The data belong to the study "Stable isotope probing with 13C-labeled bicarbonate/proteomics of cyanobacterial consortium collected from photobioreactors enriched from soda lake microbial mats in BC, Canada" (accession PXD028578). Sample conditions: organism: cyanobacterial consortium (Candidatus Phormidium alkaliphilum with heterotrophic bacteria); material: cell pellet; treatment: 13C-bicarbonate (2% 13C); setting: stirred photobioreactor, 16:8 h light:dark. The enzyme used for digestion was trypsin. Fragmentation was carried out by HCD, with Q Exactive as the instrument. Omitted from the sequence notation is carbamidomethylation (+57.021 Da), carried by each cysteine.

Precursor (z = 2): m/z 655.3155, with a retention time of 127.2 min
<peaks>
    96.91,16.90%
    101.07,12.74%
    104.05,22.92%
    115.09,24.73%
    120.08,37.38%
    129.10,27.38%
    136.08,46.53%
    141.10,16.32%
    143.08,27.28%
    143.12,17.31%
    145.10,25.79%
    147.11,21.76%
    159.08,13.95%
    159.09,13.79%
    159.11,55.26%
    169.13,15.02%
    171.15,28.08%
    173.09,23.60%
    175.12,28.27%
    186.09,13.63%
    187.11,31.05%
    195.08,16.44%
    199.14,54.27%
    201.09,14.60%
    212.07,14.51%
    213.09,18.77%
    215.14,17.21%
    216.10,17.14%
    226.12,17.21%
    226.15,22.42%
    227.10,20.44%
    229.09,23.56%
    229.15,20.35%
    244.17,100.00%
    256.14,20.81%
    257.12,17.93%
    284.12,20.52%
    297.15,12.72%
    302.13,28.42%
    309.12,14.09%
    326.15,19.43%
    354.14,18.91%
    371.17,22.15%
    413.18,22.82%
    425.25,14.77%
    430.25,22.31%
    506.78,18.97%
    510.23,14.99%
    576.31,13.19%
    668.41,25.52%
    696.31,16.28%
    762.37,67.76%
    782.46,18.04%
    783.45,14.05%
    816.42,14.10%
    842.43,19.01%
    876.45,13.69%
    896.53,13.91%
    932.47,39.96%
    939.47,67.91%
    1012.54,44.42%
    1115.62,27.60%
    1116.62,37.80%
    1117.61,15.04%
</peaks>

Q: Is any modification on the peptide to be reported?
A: No, none to report.

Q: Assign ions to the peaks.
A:
y1+ +K 147.11
y2+ +P 244.17
y3+ +W 430.25
y7+ 939.47
b2+ +AA 143.08
b3+ +N 257.12
b4+ +N 371.17
y1-H2O+ 129.10
y2-H2O+ 226.15
b4-NH3+ 354.14
a2+ 115.09
internal-NNP 326.15
internal-WPE 413.18
internal-PWPE 510.23
internal-PWPEW 696.31
immonium W 159.09

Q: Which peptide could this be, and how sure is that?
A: AANNPWPEWPK
Probability correct: 0.90

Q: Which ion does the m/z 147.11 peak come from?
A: m/z 147.11 is assigned as y1+, that is, the last residue (K), charge 1+.